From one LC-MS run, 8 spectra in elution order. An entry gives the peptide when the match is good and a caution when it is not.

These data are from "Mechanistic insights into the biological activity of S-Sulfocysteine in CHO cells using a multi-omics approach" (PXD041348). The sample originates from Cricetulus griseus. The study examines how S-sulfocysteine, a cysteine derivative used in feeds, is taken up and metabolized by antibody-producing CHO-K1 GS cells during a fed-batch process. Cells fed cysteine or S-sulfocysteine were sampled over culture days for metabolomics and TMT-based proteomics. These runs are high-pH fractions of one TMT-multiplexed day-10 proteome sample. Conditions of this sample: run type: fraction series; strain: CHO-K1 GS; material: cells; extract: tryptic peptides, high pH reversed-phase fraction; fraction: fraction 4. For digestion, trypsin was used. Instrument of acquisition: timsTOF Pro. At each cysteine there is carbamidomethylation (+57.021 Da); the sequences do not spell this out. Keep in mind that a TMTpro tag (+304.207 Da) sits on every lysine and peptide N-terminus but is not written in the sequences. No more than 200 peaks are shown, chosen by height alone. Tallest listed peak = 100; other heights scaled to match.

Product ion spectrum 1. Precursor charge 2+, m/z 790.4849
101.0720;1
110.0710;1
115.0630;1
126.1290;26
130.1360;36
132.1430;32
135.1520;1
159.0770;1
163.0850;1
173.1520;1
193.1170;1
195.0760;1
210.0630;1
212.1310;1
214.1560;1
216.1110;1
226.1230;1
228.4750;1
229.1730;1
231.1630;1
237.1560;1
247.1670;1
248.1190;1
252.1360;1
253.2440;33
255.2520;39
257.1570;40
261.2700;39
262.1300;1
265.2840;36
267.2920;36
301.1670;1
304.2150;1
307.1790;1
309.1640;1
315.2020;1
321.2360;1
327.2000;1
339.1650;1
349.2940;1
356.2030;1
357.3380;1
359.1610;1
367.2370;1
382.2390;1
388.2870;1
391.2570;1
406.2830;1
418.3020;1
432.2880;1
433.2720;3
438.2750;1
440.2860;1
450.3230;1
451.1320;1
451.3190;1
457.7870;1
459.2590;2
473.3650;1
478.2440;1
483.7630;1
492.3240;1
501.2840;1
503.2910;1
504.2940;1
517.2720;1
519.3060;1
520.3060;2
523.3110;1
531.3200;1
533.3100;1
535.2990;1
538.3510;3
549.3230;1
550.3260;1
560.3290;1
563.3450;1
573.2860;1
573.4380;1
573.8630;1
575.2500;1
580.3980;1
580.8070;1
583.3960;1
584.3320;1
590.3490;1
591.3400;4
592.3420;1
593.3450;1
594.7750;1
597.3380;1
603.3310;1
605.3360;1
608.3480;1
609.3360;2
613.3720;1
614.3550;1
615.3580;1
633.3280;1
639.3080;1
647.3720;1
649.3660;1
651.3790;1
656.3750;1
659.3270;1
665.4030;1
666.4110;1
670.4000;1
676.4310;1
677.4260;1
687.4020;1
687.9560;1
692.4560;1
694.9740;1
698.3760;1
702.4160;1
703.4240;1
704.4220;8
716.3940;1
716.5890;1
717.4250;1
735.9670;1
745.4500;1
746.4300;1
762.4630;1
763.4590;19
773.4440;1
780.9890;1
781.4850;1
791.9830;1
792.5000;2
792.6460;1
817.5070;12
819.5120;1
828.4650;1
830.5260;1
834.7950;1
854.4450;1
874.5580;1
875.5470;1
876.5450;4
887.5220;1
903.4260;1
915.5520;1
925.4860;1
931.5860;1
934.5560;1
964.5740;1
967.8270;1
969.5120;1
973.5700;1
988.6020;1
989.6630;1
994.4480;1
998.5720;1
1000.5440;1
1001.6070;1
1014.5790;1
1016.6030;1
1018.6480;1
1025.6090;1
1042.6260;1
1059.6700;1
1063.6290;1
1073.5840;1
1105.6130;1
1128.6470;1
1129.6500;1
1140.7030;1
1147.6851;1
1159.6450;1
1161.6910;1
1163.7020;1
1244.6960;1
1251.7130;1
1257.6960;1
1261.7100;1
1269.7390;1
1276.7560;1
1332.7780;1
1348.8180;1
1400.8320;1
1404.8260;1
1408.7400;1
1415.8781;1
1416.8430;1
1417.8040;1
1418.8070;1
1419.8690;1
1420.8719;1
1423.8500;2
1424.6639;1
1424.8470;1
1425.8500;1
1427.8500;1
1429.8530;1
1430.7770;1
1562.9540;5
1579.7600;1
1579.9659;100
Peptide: QSALLPQSK, 90%
Ion assignments:
1579.9659 precursor
130.1360 tag reporter
132.1430 tag reporter
126.1290 tag reporter
763.4590 y4
817.5070 b5
704.4220 b4
876.5450 y5
591.3400 b3
538.3510 y2
433.2720 b1
520.3060 b2
781.4850 precursor-H2O^2
676.4310 a4
451.3190 y1
746.4300 y4-NH3
101.0720 imm(Q)
666.4110 y3
135.1520 tag reporter
1042.6260 b7
745.4500 y4-H2O
687.4020 b4-NH3
563.3450 a3
592.3420 b3 13C
Probable co-eluting peptide: LVQQNQLK, charge 2, m/z 789.99; its peaks: y3 692.4560, b5 887.5220, y5 934.5560, y7 1161.6910

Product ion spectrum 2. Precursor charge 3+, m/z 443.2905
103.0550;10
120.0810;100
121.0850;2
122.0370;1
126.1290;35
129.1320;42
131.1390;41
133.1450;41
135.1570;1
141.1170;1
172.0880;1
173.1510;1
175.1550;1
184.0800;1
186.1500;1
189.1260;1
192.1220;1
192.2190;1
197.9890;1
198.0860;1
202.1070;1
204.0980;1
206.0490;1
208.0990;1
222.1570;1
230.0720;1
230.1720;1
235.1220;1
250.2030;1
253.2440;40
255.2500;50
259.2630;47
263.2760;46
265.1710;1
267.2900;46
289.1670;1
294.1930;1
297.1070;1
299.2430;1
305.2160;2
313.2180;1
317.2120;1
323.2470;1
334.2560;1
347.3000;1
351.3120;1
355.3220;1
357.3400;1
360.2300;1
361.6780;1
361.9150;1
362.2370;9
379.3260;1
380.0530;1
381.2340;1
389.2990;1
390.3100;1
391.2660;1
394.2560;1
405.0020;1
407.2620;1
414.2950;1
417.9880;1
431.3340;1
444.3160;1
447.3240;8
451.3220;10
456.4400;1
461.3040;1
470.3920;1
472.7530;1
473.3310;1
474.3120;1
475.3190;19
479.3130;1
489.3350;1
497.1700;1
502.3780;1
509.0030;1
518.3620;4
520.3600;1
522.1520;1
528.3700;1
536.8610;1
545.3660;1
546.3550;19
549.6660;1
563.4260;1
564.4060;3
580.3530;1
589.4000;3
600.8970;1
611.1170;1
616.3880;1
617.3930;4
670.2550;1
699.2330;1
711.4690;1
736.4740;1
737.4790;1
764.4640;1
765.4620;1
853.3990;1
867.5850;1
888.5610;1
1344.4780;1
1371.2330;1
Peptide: GLAAFLK, 99%
Ion assignments:
120.0810 imm(F)
129.1320 tag reporter
133.1450 tag reporter
131.1390 tag reporter
126.1290 tag reporter
546.3550 b3
475.3190 b2
451.3220 y1
362.2370 b1
447.3240 a2
518.3620 a3
617.3930 b4
564.4060 y2
589.4000 a4
121.0850 imm(F) 13C
305.2160 tag ion
135.1570 tag reporter
711.4690 y3
764.4640 b5

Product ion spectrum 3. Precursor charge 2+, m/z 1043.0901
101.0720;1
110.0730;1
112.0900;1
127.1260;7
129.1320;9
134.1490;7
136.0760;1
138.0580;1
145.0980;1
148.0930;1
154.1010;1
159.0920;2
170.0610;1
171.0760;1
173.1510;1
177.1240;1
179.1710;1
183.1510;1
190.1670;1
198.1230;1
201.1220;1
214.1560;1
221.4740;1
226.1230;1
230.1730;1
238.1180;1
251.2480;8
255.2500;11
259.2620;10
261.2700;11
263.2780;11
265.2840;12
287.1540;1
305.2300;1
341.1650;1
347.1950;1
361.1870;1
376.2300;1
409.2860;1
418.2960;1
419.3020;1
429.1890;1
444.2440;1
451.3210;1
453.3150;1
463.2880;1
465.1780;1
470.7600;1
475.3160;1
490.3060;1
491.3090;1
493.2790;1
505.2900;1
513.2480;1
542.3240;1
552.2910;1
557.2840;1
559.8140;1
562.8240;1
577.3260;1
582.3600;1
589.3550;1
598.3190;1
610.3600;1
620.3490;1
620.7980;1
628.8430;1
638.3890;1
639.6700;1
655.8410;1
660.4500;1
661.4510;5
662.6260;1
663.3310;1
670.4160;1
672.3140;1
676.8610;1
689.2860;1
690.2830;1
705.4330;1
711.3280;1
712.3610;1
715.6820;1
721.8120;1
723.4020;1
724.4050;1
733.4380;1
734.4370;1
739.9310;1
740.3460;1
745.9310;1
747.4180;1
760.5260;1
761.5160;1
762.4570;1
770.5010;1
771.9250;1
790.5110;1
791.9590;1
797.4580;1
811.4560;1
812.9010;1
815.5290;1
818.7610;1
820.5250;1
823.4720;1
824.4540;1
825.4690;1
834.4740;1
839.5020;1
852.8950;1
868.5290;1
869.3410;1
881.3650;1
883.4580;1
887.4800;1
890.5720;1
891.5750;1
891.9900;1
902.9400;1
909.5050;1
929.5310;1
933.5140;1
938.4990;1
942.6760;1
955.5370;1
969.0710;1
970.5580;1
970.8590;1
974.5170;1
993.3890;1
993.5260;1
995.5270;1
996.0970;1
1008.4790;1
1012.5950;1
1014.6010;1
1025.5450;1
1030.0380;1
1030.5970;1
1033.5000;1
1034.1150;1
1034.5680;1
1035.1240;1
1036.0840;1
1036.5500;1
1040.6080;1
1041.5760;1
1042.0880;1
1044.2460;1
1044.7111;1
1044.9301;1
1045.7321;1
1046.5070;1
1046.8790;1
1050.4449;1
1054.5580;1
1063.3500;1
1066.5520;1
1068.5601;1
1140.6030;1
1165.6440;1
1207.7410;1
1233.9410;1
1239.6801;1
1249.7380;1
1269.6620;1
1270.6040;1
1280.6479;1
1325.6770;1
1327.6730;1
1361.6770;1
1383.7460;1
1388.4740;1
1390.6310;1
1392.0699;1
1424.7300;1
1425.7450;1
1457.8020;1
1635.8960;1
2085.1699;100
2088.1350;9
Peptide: LGYWNQQMVPIK, 60%
Ion assignments:
2085.1699 precursor
129.1320 tag reporter
134.1490 tag reporter
127.1260 tag reporter
661.4510 y3
159.0920 imm(W)
1034.5680 precursor-NH3^2
451.3210 y1
824.4540 b4
760.5260 y4
1066.5520 b6
638.3890 b3
1424.7300 b9
136.0760 imm(Y)
101.0720 imm(Q)
418.2960 b1
1325.6770 b8
938.4990 b5
475.3160 b2
419.3020 b1 13C
1425.7450 b9 13C

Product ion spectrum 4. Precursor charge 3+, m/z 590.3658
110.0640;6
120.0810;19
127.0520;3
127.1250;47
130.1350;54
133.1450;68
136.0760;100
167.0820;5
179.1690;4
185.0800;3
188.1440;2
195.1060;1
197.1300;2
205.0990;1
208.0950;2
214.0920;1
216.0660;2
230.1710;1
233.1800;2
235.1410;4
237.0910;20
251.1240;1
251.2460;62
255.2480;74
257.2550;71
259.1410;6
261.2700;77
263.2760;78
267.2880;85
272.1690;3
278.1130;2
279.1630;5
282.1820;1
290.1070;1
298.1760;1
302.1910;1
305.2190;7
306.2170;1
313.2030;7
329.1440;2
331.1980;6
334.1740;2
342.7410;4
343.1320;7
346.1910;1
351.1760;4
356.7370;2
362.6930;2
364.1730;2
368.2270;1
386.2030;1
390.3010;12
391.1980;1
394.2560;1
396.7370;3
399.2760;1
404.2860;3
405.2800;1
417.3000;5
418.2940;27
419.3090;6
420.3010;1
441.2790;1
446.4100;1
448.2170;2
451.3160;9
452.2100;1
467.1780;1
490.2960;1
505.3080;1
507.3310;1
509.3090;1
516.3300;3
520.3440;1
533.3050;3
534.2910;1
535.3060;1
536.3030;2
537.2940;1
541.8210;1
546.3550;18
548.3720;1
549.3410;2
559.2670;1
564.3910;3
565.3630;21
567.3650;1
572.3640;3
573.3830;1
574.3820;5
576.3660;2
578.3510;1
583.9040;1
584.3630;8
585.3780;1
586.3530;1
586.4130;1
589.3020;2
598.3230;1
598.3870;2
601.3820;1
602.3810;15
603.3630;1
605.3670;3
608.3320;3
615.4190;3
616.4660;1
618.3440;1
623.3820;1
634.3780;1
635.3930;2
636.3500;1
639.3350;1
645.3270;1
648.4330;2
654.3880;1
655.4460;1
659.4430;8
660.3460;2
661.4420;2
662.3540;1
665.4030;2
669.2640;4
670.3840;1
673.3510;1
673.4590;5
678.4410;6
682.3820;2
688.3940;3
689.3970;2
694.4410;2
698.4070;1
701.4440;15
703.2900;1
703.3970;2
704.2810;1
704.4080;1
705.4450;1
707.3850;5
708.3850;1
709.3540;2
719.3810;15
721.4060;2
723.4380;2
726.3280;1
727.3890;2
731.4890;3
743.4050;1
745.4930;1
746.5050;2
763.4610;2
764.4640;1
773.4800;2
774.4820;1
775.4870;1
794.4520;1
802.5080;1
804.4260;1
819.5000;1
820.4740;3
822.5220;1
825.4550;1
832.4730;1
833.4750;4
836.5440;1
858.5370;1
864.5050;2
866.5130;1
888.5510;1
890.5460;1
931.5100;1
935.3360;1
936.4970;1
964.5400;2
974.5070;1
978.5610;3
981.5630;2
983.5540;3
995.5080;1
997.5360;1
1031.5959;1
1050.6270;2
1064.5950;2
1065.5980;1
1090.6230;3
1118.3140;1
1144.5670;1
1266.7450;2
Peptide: LPSVYNLINK, 99%
Ion assignments:
136.0760 imm(Y)
133.1450 tag reporter
130.1350 tag reporter
127.1250 tag reporter
418.2940 b1
565.3630 y2
701.4440 b4
602.3810 b3
390.3010 a1
451.3160 y1
678.4410 y3
574.3820 a3
978.5610 b6
864.5050 b5
888.5510 y5-NH3

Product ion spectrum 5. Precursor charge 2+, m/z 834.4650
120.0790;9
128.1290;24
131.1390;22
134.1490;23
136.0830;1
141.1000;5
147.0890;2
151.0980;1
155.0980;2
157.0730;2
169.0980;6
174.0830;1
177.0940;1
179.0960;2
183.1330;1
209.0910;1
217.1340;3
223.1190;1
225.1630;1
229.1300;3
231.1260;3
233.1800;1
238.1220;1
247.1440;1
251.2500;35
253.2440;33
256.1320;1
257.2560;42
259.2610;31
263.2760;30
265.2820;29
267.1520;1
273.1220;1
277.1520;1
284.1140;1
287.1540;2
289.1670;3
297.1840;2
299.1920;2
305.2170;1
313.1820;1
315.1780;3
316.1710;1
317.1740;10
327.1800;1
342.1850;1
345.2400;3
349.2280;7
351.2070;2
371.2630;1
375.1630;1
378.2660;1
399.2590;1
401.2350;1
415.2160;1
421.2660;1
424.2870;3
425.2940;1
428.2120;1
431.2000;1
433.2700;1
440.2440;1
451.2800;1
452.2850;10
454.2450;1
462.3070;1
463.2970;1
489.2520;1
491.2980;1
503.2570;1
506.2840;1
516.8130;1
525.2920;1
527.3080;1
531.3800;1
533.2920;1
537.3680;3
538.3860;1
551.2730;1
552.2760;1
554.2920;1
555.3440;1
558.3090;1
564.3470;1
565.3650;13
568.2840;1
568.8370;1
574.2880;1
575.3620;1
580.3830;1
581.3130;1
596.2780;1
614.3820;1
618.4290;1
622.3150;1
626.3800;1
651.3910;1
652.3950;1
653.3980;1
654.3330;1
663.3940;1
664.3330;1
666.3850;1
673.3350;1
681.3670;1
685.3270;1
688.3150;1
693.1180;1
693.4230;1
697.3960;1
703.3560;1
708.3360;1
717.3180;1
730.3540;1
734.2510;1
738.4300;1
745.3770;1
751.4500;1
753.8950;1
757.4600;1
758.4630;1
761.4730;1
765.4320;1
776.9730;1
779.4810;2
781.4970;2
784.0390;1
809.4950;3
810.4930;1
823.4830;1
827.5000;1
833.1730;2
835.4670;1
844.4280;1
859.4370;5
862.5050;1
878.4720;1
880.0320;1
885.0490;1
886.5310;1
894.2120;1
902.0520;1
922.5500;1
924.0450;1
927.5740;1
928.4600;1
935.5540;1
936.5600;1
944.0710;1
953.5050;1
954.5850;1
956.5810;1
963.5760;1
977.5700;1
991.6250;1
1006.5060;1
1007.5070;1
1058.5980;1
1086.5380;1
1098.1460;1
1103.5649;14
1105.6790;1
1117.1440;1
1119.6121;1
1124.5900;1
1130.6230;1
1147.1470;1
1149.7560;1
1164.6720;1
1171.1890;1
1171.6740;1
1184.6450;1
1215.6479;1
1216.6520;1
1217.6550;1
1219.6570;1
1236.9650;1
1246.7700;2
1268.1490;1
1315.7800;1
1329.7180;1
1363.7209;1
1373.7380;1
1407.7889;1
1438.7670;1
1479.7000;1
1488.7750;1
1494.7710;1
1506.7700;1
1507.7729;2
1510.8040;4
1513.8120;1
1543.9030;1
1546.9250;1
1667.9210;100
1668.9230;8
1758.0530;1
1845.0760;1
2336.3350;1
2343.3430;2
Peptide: FIPFPASATWAR, 90%
Ion assignments:
1667.9210 precursor
128.1290 tag reporter
134.1490 tag reporter
131.1390 tag reporter
1103.5649 y10
565.3650 b2
452.2850 b1
120.0790 imm(F)
1668.9230 precursor 13C
859.4370 y8
809.4950 b4
424.2870 a1
229.1300 y2-NH3
537.3680 a2
781.4970 a4
673.3350 y6-H2O
810.4930 b4 13C
1216.6520 y11
1217.6550 y11 13C
1006.5060 y9
1007.5070 y9 13C
415.2160 y3-NH3
1086.5380 y10-NH3
425.2940 a1 13C
977.5700 b6
305.2170 tag ion
533.2920 y4
745.3770 y7-NH3

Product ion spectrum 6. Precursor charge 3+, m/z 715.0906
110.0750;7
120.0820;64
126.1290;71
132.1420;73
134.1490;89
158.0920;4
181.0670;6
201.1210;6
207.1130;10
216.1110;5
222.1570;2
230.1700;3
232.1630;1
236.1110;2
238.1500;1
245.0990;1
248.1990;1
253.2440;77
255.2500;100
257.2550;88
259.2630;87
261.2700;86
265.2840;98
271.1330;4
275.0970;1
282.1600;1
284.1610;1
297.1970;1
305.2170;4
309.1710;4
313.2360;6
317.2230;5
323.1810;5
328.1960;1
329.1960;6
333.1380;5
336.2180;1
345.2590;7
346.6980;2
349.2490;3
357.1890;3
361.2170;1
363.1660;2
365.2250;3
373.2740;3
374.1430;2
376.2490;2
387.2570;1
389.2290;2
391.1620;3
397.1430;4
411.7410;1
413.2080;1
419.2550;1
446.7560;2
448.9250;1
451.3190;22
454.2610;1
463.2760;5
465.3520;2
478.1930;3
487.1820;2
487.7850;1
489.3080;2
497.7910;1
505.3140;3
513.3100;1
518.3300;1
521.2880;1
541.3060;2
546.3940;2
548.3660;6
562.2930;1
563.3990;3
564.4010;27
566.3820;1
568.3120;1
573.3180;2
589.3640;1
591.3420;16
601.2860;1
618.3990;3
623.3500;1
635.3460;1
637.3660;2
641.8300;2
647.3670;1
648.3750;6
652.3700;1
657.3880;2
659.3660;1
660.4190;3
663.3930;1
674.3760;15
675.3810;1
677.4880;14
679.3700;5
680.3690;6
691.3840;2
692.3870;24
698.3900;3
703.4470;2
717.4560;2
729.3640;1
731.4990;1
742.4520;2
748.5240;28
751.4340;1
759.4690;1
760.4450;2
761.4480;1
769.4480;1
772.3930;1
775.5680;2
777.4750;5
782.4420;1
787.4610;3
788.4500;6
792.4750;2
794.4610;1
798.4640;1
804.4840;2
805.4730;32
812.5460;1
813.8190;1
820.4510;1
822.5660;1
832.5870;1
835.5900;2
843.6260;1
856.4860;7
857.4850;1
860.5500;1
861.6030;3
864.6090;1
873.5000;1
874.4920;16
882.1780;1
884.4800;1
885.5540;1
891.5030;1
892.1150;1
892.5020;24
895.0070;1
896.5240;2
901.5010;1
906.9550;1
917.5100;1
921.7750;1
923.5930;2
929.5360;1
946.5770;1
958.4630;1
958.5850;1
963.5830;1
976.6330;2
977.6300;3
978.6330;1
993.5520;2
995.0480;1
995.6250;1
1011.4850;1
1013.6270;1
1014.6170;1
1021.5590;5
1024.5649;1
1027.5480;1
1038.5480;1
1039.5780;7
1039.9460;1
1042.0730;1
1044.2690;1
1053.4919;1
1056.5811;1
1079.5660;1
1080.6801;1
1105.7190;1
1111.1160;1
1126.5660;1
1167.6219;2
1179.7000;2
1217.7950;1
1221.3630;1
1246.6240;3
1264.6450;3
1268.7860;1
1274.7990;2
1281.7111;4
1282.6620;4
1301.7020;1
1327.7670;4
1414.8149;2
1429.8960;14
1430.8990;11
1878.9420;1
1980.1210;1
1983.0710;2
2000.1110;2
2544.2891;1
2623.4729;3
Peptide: ASQTLSFQDIALLK, 99%
Ion assignments:
134.1490 tag reporter
132.1420 tag reporter
126.1290 tag reporter
120.0820 imm(F)
805.4730 b5
748.5240 y4
564.4010 y2
892.5020 b6
692.3870 b4
451.3190 y1
874.4920 b6-H2O
591.3420 b3
674.3760 b4-H2O
677.4880 y3
1039.5780 b7
788.4500 b5-NH3
777.4750 a5
1021.5590 b7-H2O
463.2760 b2
1282.6620 b9
478.1930 int. SFQD
787.4610 b5-H2O
861.6030 y5
391.1620 int. FQD
1264.6450 b9-H2O
376.2490 b1
1167.6219 b8
363.1660 int. SFQ
976.6330 y6
546.3940 y2-H2O
731.4990 y4-NH3
675.3810 b4-H2O 13C

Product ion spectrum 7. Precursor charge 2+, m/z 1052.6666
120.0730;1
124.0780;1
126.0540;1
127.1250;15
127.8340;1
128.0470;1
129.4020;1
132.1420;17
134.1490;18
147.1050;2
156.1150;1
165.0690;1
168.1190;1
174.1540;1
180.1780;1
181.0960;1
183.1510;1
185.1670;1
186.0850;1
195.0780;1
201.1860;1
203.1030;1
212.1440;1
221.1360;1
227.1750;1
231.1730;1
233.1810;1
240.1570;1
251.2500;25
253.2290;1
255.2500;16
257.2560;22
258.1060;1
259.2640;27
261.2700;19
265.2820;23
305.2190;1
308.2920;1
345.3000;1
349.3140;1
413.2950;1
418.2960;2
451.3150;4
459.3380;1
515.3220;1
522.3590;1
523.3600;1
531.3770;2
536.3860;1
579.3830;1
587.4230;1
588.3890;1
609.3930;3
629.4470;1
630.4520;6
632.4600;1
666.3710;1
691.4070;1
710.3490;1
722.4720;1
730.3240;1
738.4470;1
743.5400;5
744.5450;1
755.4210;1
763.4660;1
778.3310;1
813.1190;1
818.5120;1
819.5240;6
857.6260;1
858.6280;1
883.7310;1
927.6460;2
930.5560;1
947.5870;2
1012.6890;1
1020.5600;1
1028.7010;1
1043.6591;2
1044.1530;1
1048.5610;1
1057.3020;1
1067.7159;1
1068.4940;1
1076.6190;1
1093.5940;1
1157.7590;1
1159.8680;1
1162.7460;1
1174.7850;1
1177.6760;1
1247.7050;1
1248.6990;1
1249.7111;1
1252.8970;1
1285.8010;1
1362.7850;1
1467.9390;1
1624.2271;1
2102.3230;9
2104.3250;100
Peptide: LLVLLATEQPLSAK, 90%
Ion assignments:
2104.3250 precursor
134.1490 tag reporter
132.1420 tag reporter
127.1250 tag reporter
630.4520 b3
819.5240 y5
743.5400 b4
451.3150 y1
609.3930 y3
1043.6591 precursor-H2O^2
927.6460 b6
531.3770 b2
418.2960 b1
947.5870 y6
522.3590 y2
1157.7590 b8
1177.6760 y8
744.5450 b4 13C
1028.7010 b7
1285.8010 b9
1044.1530 precursor-H2O^2 13C
523.3600 y2 13C
930.5560 y6-NH3
1076.6190 y7
722.4720 y4

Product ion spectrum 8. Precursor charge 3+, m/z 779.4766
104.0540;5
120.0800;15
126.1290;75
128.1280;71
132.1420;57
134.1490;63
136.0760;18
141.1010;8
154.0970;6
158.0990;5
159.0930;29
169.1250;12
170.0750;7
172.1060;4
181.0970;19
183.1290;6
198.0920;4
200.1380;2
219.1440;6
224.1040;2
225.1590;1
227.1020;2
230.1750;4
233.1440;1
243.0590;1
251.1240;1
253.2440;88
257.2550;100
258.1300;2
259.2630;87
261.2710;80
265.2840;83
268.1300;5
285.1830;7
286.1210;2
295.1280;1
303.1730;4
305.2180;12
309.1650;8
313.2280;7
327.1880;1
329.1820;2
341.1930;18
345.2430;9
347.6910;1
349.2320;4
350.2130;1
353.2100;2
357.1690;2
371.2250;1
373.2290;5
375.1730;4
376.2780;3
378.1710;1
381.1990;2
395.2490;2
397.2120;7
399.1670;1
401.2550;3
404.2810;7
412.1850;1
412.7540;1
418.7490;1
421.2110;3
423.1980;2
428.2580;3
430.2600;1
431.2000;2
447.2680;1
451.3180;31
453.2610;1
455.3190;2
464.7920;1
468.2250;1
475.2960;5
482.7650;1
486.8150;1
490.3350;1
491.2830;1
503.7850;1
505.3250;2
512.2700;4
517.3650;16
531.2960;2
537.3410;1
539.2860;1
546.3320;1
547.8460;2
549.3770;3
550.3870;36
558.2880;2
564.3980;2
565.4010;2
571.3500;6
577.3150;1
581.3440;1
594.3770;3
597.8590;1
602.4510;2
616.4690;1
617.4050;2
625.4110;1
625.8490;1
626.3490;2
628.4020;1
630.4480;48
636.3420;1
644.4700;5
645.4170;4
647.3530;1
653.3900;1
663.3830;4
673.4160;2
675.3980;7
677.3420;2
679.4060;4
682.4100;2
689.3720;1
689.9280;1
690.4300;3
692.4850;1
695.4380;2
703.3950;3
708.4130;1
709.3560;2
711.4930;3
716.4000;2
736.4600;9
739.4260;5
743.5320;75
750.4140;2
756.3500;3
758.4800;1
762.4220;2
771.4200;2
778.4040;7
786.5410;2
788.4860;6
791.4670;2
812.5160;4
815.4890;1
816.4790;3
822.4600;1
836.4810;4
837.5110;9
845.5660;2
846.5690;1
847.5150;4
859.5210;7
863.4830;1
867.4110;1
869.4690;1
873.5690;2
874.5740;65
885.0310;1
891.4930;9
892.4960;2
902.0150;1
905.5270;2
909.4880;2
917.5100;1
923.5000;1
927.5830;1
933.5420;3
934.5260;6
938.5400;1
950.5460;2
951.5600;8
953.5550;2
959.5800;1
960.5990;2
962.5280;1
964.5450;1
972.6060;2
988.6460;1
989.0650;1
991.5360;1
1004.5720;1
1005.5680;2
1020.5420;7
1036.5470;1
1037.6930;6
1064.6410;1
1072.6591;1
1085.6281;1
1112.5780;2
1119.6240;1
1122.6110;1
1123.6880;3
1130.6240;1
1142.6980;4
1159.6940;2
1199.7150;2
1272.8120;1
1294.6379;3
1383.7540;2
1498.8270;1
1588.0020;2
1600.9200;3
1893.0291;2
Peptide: VLLIMPTSLINTWVK, 99%
Ion assignments:
126.1290 tag reporter
743.5320 b4
128.1280 tag reporter
874.5740 b5
134.1490 tag reporter
132.1420 tag reporter
630.4480 b3
550.3870 y2
451.3180 y1
159.0930 imm(W)
517.3650 b2
736.4600 y3
837.5110 y4
951.5600 y5
404.2810 b1
934.5260 y5-NH3
104.0540 imm(M)
933.5420 y5-H2O
329.1820 int. INT
602.4510 a3
1159.6940 b8
626.3490 int. PTSLIN
902.0150 y13-NH3^2
1064.6410 y6